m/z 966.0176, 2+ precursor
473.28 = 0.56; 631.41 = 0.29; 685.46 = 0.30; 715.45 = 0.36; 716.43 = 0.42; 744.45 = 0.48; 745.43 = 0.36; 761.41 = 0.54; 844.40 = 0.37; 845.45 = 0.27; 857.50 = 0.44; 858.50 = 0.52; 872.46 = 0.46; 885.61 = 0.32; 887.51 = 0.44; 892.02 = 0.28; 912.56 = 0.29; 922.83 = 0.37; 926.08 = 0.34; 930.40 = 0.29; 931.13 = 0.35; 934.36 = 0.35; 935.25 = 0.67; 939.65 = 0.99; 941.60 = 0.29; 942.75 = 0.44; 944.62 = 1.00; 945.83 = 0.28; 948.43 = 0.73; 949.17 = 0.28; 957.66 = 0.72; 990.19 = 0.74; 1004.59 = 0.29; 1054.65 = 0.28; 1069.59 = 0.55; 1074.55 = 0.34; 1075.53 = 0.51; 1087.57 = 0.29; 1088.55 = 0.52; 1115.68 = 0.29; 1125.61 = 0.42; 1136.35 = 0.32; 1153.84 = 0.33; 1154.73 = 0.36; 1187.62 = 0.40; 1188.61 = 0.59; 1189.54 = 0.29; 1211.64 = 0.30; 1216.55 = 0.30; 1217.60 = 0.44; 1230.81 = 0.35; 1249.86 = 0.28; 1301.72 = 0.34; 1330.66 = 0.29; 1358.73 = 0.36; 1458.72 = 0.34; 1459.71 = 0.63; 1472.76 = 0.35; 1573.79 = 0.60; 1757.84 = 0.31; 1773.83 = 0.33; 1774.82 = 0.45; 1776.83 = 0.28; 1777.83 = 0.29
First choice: (tmt)-ETNGLLTEELEGLQR
Conf.: fairly confident, 90%
Modifications: a TMT 6/10/11-plex tag on the N-terminus; Chemical formula: C79[13C]4H140N21[15N]O30; Calculated monoisotopic mass: 1930.0210 Da; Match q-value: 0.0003; Observed mass: 1930.021 Da; Order not fixed by the main ion series: E1-G4, T7-E8, L10-E11, G12-R15
Assigned peaks: {"y4": 473.28, "y6 +LE": 715.45, "y7 +E": 844.40, "y9 +TE": 1074.55, "y10 +L": 1187.62, "b4": 631.41, "b5 +L": 744.45, "b6 +L": 857.50, "b8 +TE": 1087.57, "b9 +E": 1216.55, "b11 +LE": 1458.72, "b7-NH3": 941.60, "b8-H2O": 1069.59}

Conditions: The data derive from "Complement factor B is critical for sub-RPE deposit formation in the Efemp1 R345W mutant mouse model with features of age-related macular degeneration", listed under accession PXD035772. Organism(s): Mus musculus. The digest was prepared with trypsin. These are CID spectra acquired on Orbitrap Fusion Lumos. Low-resolution MS/MS; allow 0.5 m/z on fragment masses.